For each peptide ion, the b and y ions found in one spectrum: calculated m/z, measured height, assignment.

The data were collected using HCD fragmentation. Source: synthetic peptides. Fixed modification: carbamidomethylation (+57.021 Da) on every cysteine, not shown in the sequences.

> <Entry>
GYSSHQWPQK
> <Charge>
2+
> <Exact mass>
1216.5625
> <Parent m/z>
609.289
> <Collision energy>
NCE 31
mz;Rel. Int. [%];Annotation
147.113;30.0;y1
221.092;26.0;b2
275.171;12.0;y2
308.124;10.0;b3
372.224;100.0;y3
412.214;25.0;y6++
423.680;1.0;b7++
455.730;19.0;y7++
472.206;6.0;b8++
499.246;53.0;y8++
532.215;16.0;b5
536.236;2.0;b9++
558.303;40.0;y4
580.778;9.0;y9++
660.274;40.0;b6
686.362;23.0;y5
823.421;25.0;y6
846.353;67.0;b7
910.453;20.0;y7
943.406;8.0;b8
997.485;36.0;y8
1071.464;16.0;b9

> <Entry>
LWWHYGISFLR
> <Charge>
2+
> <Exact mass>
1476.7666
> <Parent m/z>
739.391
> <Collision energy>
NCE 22
mz;Rel. Int. [%];Annotation
175.119;9.0;y1
288.203;4.0;y2
300.171;26.0;b2
486.250;6.0;b3
496.769;16.0;y8++
522.303;4.0;y4
589.809;100.0;y9++
623.309;17.0;b4
635.388;4.0;y5
682.849;20.0;y10++
692.409;31.0;y6
786.372;27.0;b5
843.394;4.0;b6
855.472;40.0;y7
956.478;6.0;b7
992.531;40.0;y8
1178.611;18.0;y9

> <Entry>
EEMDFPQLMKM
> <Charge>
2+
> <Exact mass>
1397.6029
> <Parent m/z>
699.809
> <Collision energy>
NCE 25
mz;Rel. Int. [%];Annotation
150.058;4.0;y1
259.092;29.0;b2
278.153;34.0;y2
374.198;3.0;y6++
390.133;4.0;b3
409.194;15.0;y3
447.732;3.0;y7++
505.160;6.0;b4
522.278;14.0;y4
570.766;6.0;y9++
650.336;4.0;y5
652.228;7.0;b5
747.389;100.0;y6
894.458;26.0;y7
990.424;7.0;b8
1009.485;33.0;y8
1121.464;9.0;b9
1140.525;36.0;y9

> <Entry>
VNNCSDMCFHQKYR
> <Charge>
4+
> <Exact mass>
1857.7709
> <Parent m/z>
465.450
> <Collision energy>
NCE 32
mz;Rel. Int. [%];Annotation
175.119;19.0;y1
214.119;26.0;b2
328.162;16.0;b3
338.182;19.0;y2
346.836;2.0;y7+++
366.201;36.0;y5++
390.516;4.0;y8+++
439.735;39.0;y6++
466.277;26.0;y3
488.192;10.0;b4
507.873;6.0;b12+++
519.751;100.0;y7++
585.271;79.0;y8++
594.336;51.0;y4
642.784;60.0;y9++
686.300;38.0;y10++
690.251;12.0;b6
731.395;47.0;y5
766.316;13.0;y11++
878.463;26.0;y6
1038.494;11.0;y7

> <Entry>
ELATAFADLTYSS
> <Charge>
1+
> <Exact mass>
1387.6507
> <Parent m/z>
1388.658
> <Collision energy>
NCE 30
mz;Rel. Int. [%];Annotation
243.134;26.5;b2
314.171;61.2;b3
415.219;55.1;b4
486.256;83.7;b5
633.324;75.5;b6
704.361;53.1;b7
819.388;100.0;b8
932.472;30.6;b9

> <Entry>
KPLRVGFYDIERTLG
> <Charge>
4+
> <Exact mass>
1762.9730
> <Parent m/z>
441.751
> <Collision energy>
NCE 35
mz;Rel. Int. [%];Annotation
189.123;7.0;y2
226.155;3.0;b2
248.174;1.0;b4++
290.171;1.0;y3
326.219;3.0;b6++
339.239;1.0;b3
344.703;3.0;y6++
399.753;37.0;b7++
446.272;37.0;y4
481.285;30.0;b8++
492.277;13.0;b12+++
495.340;2.0;b4
525.960;9.0;b13+++
538.798;89.0;b9++
575.315;100.0;y5
595.340;4.0;b10++
651.430;1.0;b6
659.861;3.0;b11++
688.399;16.0;y6
737.912;1.0;b12++
798.498;3.0;b7
803.426;3.0;y7
1076.589;3.0;b9

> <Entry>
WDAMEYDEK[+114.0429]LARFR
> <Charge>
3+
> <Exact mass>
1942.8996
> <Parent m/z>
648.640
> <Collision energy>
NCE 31
mz;Rel. Int. [%];Annotation
175.119;5.0;y1
302.114;19.0;b2
322.187;2.0;y2
373.151;10.0;b3
452.777;6.0;y6++
517.299;25.0;y7++
574.812;10.0;y8++
656.344;29.0;y9++
720.865;46.0;y10++
786.385;38.0;y11++
821.904;100.0;y12++
879.417;75.0;y13++
885.401;5.0;b13++

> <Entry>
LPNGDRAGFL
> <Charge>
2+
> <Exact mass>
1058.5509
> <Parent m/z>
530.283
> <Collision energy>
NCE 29
mz;Rel. Int. [%];Annotation
132.102;6.0;y1
211.144;5.0;b2
279.170;2.0;y2
464.735;6.0;b9++
473.741;100.0;y9++
563.330;2.0;y5
678.357;1.0;y6
735.378;11.0;y7
781.395;1.0;b8
849.421;32.0;y8
928.464;3.0;b9
946.474;13.0;y9